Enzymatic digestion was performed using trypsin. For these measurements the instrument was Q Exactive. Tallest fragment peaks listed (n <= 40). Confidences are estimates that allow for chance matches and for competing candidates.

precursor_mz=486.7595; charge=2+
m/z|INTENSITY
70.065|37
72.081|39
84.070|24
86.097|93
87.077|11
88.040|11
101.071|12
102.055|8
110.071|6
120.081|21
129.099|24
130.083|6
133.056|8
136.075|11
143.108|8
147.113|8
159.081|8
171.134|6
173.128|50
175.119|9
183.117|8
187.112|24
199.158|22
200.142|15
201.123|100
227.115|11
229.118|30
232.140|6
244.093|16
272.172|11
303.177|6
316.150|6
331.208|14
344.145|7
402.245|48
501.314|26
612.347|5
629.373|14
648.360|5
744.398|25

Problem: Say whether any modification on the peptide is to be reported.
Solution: No, none to report.

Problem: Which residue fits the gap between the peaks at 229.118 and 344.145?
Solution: The residue matching the gap of 115.027 is aspartate (D), residue mass 115.027.

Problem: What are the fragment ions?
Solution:
* 331.21 = y3 +GRV
* 402.25 = y4 +A
* 501.31 = y5 +V
* 629.37 = y6 +Q
* 744.40 = y7 +D
* 229.12 = b2 +DL
* 344.15 = b3 +D
* 612.35 = y6-NH3
* 88.04 = a1
* 201.12 = a2
* 316.15 = a3
* 244.09 = internal DQ
* 72.08 = Imm-V
* 86.10 = Imm-L/I
* 101.07 = Imm-Q

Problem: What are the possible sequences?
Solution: DLDQVAGRV [0.99]

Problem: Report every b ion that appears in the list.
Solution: b2 and b3.

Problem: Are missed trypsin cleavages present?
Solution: Number missed: 1, directly after R8.

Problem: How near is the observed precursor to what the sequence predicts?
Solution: Expected m/z 486.7591; deviation +0.9 ppm.

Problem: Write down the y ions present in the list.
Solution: y3, y4, y5, y6 and y7.